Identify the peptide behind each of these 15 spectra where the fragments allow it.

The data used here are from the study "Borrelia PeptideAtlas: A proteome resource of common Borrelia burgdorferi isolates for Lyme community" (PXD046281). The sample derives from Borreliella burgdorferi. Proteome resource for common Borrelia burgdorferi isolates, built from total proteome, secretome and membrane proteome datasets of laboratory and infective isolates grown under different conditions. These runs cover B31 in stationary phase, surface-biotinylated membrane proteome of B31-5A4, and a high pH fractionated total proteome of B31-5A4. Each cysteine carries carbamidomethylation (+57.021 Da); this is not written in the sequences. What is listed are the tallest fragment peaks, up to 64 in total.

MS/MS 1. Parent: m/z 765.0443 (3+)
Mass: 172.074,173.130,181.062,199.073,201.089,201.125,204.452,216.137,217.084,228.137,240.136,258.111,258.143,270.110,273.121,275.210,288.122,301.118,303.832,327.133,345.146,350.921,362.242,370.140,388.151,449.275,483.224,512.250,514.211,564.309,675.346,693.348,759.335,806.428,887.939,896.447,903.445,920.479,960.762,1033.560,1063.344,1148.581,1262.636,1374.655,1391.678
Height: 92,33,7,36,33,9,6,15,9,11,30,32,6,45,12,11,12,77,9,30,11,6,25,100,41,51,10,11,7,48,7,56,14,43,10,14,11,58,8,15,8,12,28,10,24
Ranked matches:
* [Acetyl]-GAESIGSQKENDLNLEDSSKK isolated at M+2	good, 95%
Theoretical neutral mass: 2290.0925 Da
Neutral mass: 2292.111 Da (M+2 peak)
Order not shown by the fragments: G1-I5, G6-K9
Peak labels: 275.210 y2; 362.242 y3; 449.275 y4; 564.309 y5; 693.348 y6; 806.428 y7; 920.479 y8; 1033.560 y9; 1148.581 y10; 1262.636 y11; 1391.678 y12; 896.447 y16²⁺; 216.137 y4-H2O²⁺; 903.445 y8-NH3; 1374.655 y12-NH3; 887.939 y16-NH3²⁺; 240.136 internal SIG-H2O; 258.143 internal SIG; 270.110 internal AES-H2O; 273.121 internal GSQ; 288.122 internal AES

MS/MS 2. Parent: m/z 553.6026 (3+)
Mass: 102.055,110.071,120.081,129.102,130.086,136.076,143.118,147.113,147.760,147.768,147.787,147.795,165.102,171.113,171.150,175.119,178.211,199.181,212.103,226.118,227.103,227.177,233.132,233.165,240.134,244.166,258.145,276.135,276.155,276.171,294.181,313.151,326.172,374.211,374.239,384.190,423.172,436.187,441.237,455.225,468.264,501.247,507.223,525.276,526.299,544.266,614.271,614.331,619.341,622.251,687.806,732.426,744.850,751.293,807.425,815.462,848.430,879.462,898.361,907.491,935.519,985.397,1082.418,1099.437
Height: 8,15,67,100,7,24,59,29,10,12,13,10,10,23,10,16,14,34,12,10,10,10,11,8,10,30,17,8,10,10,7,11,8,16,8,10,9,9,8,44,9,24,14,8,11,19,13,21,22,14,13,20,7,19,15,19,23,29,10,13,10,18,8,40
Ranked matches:
* GIIFKNSFEDACEK isolated at M+1	firm, 99%
Theoretical neutral mass: 1656.7818 Da
Neutral mass: 1657.786 Da (M+1 peak)
Order not shown by the fragments: G1-I2
Peak labels: 147.113 y1; 276.155 y2; 436.187 y3; 507.223 y4; 622.251 y5; 751.293 y6; 898.361 y7; 985.397 y8; 1099.437 y9; 614.271 y10²⁺; 687.806 y11²⁺; 171.113 b2; 129.102 y1-H2O; 130.086 y1-NH3; 258.145 y2-H2O; 1082.418 y9-NH3; 143.118 a2; 374.239 internal IIF; 102.055 immonium E; 120.081 immonium F

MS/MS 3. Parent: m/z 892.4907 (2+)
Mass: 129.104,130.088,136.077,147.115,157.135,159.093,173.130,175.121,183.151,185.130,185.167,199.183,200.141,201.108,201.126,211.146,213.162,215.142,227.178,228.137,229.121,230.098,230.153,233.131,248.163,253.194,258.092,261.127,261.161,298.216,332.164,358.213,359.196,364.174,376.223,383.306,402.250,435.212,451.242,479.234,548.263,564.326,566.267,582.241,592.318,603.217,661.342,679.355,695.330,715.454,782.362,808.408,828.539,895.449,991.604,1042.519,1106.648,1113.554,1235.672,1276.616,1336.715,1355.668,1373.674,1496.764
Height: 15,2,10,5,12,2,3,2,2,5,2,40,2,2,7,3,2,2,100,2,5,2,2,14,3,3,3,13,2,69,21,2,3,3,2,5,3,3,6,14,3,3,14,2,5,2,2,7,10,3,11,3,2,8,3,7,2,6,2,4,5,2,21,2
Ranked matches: none found
Neutral mass: 1782.967 Da

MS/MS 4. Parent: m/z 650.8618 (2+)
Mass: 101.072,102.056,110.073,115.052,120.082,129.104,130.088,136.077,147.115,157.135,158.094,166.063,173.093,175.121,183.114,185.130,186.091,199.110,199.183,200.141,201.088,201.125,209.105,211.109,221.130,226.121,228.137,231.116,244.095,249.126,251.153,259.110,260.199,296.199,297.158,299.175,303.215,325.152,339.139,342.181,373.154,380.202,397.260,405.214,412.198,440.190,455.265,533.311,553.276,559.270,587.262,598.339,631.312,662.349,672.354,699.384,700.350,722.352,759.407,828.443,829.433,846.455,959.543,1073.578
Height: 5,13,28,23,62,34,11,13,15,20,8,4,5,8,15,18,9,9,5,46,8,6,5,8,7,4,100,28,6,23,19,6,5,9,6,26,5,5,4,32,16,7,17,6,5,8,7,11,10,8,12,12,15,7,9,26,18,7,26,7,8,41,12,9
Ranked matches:
* NLNIDKDN[Deamidated]IIK	firm, 99%
Theoretical neutral mass: 1299.7034 Da
Neutral mass: 1299.709 Da
Order not shown by the fragments: N1-L2, D5-I9
Peak labels: 147.115 y1; 260.199 y2; 846.455 y7; 959.543 y8; 1073.578 y9; 228.137 b2; 342.181 b3; 455.265 b4; 129.104 y1-H2O; 130.088 y1-NH3; 828.443 y7-H2O; 829.433 y7-NH3; 211.109 b2-NH3; 325.152 b3-NH3; 200.141 a2

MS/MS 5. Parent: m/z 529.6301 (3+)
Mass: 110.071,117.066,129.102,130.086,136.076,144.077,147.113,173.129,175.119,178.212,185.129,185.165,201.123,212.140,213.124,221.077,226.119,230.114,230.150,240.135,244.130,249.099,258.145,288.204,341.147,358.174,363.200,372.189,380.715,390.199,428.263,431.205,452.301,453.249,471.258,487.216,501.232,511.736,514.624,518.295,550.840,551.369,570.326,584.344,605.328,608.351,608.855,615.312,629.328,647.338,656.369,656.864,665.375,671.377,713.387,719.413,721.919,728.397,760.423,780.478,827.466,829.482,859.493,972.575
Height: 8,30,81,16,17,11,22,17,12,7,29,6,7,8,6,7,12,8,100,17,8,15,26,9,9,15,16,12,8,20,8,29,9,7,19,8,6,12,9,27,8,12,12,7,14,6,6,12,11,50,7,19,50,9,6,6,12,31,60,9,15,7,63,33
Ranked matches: unidentified
Neutral mass: 1585.868 Da

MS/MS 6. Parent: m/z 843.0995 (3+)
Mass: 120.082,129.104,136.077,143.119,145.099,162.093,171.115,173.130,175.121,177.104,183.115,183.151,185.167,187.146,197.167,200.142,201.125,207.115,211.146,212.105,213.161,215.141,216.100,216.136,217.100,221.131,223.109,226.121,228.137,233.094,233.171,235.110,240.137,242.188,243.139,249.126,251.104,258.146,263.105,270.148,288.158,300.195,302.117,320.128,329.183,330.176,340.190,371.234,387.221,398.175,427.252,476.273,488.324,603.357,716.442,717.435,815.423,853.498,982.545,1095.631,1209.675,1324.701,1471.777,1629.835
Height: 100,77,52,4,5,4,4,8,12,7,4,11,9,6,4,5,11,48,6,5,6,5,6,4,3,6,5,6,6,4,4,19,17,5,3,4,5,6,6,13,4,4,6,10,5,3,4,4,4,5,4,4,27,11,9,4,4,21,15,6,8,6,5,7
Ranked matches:
* SFYSSLVIGTFN[Deamidated]NLEHIDSLIR isolated at M+1	good, 95%
* SFYSSLVIGTFNN[Deamidated]LEHIDSLIR isolated at M+1	speculative, 5%
The peaks do not settle the modification site.
Theoretical neutral mass: 2525.2802 Da
Neutral mass: 2526.277 Da (M+1 peak)
Order not shown by the fragments: S1-F2, S4-I8, G9-T10, S19-I21
Peak labels under the best match: 175.121 y1; 488.324 y4; 603.357 y5; 716.442 y6; 853.498 y7; 427.252 y7²⁺; 982.545 y8; 1095.631 y9; 1209.675 y10; 1324.701 y11; 1471.777 y12; 1629.835 y14; 815.423 y14²⁺; 235.110 b2; 398.175 b3; 217.100 b2-H2O; 207.115 a2; 143.119 internal IG-CO; 171.115 internal IG; 173.130 internal SL-CO; 183.115 internal SL-H2O; 185.167 internal LV-CO; 200.142 internal NL-CO; 201.125 internal SL; 213.161 internal LV; 215.141 internal LE-CO; 221.131 internal TF-CO; 223.109 internal YS-CO; 228.137 internal NL; 233.094 internal YS-H2O; 243.139 internal LE; 249.126 internal TF; 251.104 internal YS; 263.105 internal FN[Deamidated]; 270.148 internal SSL-H2O; 288.158 internal SSL; 300.195 internal SLV; 371.234 internal VIGT; 120.082 immonium F; 136.077 immonium Y; 717.435 y6 iso1

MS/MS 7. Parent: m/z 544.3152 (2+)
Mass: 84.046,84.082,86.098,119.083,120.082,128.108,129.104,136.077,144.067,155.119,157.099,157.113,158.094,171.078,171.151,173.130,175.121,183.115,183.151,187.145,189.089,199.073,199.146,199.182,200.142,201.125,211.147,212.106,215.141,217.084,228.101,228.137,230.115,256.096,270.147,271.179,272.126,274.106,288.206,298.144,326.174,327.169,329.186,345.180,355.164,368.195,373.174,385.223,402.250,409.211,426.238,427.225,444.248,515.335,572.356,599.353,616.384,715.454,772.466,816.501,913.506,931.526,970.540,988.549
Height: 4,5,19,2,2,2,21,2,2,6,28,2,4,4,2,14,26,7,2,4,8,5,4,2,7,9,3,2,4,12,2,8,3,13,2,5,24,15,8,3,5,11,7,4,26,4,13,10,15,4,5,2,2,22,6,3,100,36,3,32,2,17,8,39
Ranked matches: no reliable match
Neutral mass: 1086.616 Da

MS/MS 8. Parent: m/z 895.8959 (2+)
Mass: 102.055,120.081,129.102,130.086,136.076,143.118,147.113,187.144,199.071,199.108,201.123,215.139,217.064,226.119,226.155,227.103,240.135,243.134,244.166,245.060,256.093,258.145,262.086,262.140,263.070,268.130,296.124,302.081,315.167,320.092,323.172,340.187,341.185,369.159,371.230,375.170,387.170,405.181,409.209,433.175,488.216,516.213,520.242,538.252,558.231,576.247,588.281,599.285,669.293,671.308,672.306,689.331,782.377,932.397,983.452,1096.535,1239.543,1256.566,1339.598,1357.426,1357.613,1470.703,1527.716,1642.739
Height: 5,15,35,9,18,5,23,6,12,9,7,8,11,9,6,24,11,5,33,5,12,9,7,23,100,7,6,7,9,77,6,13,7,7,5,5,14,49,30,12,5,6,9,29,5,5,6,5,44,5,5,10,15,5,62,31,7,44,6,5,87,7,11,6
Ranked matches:
* M[Oxidation]DGITCLSNIMEFDK isolated at M+1	firm, 99%
Theoretical neutral mass: 1788.7732 Da
Neutral mass: 1789.777 Da (M+1 peak)
Order not shown by the fragments: S8-N9
Peak labels: 147.113 y1; 262.140 y2; 409.209 y3; 538.252 y4; 669.293 y5; 782.377 y6; 983.452 y8; 1096.535 y9; 1256.566 y10; 1357.613 y11; 1470.703 y12; 1527.716 y13; 1642.739 y14; 263.070 b2; 320.092 b3; 433.175 b4; 129.102 y1-H2O; 130.086 y1-NH3; 520.242 y4-H2O; 1239.543 y10-NH3; 1339.598 y11-H2O; 199.071 b2-CH4SO; 245.060 b2-H2O; 256.093 b3-CH4SO; 302.081 b3-H2O; 516.213 b5-H2O; 405.181 a4; 187.144 internal IT-CO; 201.123 internal LS; 215.139 internal IT; 262.086 internal TC; 315.167 internal LSN; 375.170 internal ITC; 488.216 internal NIME; 102.055 immonium E; 120.081 immonium F

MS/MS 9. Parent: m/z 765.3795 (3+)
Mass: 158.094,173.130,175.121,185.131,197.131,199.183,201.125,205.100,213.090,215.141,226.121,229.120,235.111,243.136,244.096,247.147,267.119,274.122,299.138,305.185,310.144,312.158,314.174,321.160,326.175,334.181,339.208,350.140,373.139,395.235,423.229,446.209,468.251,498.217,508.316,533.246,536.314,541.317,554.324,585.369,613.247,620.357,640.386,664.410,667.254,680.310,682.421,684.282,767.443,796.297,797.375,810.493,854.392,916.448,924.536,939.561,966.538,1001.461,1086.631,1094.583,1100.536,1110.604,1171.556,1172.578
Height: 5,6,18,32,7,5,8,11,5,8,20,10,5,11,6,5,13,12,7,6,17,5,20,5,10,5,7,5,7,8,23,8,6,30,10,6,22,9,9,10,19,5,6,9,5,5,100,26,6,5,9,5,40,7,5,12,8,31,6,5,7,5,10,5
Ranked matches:
* ALEISPSNFYAVFGLADCYR isolated at M+1	good, 85%
* ALEISPSN[Deamidated]FYAVFGLADCYR	speculative, 10%
The 1 Da shift has two readings: isotope or deamidation.
Theoretical neutral mass: 2292.0885 Da
Neutral mass: 2293.117 Da (M+1 peak)
Order not shown by the fragments: A1-L2, I4-Y10, C18-Y19
Peak labels under the best match: 175.121 y1; 498.217 y3; 613.247 y4; 684.282 y5; 797.375 y6; 854.392 y7; 1001.461 y8; 1100.536 y9; 1171.556 y10; 185.131 b2; 314.174 b3; 158.094 y1-NH3; 321.160 y2-NH3; 667.254 y5-NH3; 299.138 internal PSN; 334.181 internal YAV; 446.209 internal PSNF; 680.310 internal PSNFYA; 1172.578 y10 iso1

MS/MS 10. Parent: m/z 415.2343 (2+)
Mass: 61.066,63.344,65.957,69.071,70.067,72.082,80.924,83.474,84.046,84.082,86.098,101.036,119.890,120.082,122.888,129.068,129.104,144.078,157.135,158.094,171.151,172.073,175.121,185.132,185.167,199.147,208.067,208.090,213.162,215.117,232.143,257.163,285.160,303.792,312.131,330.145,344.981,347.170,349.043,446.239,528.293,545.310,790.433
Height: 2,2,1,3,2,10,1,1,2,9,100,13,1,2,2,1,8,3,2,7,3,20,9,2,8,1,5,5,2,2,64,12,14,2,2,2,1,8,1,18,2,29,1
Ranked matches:
* [Acetyl]-GAIVVDGR isolated at M+1	firm, 99%
Theoretical neutral mass: 827.4501 Da
Neutral mass: 828.454 Da (M+1 peak)
Order not shown by the fragments: G1-I3
Peak labels: 175.121 y1; 232.143 y2; 347.170 y3; 446.239 y4; 545.310 y5; 158.094 y1-NH3; 215.117 y2-NH3; 330.145 y3-NH3; 157.135 internal AI-CO; 171.151 internal VV-CO; 185.132 internal AI; 185.167 internal IV-CO; 199.147 internal VV; 213.162 internal IV; 72.082 immonium V; 86.098 immonium L/I

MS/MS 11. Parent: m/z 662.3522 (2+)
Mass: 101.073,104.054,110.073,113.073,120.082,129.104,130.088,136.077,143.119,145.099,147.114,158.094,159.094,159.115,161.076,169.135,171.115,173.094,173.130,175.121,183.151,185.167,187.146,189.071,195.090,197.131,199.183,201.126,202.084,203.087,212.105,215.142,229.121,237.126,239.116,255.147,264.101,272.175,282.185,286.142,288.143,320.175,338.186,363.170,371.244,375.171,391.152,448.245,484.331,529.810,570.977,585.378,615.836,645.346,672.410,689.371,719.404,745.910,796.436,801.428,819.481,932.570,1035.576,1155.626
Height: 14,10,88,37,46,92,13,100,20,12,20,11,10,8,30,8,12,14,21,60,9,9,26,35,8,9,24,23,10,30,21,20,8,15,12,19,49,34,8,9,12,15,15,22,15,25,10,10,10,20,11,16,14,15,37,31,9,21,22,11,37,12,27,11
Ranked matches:
* MVCLFSTIVPR isolated at M+1	firm, 99%
Theoretical neutral mass: 1321.6886 Da
Neutral mass: 1322.690 Da (M+1 peak)
Order not shown by the fragments: M1-C3
Peak labels: 175.121 y1; 272.175 y2; 371.244 y3; 484.331 y4; 585.378 y5; 672.410 y6; 819.481 y7; 932.570 y8; 391.152 b3; 158.094 y1-NH3; 255.147 y2-NH3; 104.054 immonium M; 120.082 immonium F

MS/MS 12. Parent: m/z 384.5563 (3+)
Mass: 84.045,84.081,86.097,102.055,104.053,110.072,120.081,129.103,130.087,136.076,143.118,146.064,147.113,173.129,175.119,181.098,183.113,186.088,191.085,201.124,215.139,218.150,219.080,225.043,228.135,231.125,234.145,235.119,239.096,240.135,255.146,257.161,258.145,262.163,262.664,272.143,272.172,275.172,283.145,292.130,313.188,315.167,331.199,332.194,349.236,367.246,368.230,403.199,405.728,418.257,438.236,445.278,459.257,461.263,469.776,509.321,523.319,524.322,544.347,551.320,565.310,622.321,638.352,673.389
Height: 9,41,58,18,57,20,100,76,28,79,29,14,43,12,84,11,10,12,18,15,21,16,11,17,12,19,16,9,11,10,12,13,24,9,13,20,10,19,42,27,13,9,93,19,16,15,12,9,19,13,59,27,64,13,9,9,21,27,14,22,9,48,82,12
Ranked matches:
* [Acetyl]-GIKHEVLNAK isolated at M+1	good, 90%
Theoretical neutral mass: 1149.6506 Da
Neutral mass: 1150.647 Da (M+1 peak)
Order not shown by the fragments: G1-I2
Peak labels: 147.113 y1; 218.150 y2; 332.194 y3; 445.278 y4; 544.347 y5; 673.389 y6; 405.728 y7²⁺; 469.776 y8²⁺; 129.103 y1-H2O; 130.087 y1-NH3; 201.124 y2-NH3; 315.167 y3-NH3; 84.045 immonium E-H2O; 84.081 immonium K-NH3; 86.097 immonium L/I; 102.055 immonium E; 110.072 immonium H

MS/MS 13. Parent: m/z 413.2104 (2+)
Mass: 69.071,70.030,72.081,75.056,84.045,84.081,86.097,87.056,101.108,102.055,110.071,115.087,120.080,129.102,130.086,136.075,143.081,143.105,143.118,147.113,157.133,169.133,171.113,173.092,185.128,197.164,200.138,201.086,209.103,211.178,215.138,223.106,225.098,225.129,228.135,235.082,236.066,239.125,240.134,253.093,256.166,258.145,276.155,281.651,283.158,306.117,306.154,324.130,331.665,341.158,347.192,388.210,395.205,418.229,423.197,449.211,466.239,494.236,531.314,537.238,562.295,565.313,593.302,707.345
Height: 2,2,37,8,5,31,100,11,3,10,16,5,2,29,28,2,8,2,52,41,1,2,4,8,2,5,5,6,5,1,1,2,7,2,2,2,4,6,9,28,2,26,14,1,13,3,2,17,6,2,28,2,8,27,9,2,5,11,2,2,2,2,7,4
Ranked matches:
* KEAAM[Oxidation]EK isolated at M+3	firm, 99%
Theoretical neutral mass: 821.3953 Da
Neutral mass: 824.406 Da (M+3 peak)
Order not shown by the fragments: K1-E2, A3-M5
Peak labels: 147.113 y1; 276.155 y2; 258.145 b2; 129.102 y1-H2O; 130.086 y1-NH3; 240.134 b2-H2O; 101.108 a1; 84.045 immonium E-H2O; 84.081 immonium K-NH3; 102.055 immonium E

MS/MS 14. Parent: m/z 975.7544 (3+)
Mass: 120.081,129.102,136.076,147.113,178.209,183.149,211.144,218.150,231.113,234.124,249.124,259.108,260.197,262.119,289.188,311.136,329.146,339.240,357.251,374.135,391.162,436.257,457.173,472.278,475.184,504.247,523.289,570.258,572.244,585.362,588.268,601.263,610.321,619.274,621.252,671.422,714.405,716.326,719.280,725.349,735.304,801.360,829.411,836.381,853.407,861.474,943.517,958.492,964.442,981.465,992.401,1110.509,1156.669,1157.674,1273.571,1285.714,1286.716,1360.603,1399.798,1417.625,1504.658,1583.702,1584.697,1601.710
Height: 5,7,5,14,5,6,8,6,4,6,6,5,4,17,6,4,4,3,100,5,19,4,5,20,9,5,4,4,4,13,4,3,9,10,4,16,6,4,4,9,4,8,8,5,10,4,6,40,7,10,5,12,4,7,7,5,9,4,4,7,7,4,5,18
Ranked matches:
* EFDTLM[Oxidation]SGNQNAPSGSYEQQDSSFAAK	firm, 99%
Theoretical neutral mass: 2924.2407 Da
Neutral mass: 2924.241 Da
Order not shown by the fragments: E1-A12
Peak labels: 147.113 y1; 218.150 y2; 289.188 y3; 436.257 y4; 523.289 y5; 610.321 y6; 725.349 y7; 853.407 y8; 981.465 y9; 1110.509 y10; 1273.571 y11; 1360.603 y12; 1417.625 y13; 1504.658 y14; 1601.710 y15; 801.360 y15²⁺; 129.102 y1-H2O; 836.381 y8-NH3; 964.442 y9-NH3; 1583.702 y15-H2O; 1584.697 y15-NH3; 259.108 b2-H2O; 374.135 b3-H2O; 475.184 b4-H2O; 588.268 b5-H2O; 735.304 b6-H2O; 249.124 a2; 329.146 internal PSGS; 621.252 internal PSGSYE; 120.081 immonium F; 136.076 immonium Y

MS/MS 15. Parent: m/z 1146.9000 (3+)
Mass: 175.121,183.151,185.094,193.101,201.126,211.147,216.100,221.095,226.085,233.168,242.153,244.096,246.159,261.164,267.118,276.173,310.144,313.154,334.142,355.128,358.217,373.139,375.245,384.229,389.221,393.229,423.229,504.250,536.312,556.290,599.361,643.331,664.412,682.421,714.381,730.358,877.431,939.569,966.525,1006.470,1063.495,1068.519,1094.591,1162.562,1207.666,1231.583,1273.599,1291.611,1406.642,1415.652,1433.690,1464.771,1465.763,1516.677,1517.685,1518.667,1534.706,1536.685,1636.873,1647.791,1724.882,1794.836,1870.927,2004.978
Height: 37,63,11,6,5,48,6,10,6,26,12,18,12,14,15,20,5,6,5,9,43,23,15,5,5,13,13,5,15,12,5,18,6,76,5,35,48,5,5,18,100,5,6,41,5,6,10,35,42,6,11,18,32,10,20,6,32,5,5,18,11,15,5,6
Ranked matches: unassigned
Neutral mass: 3437.678 Da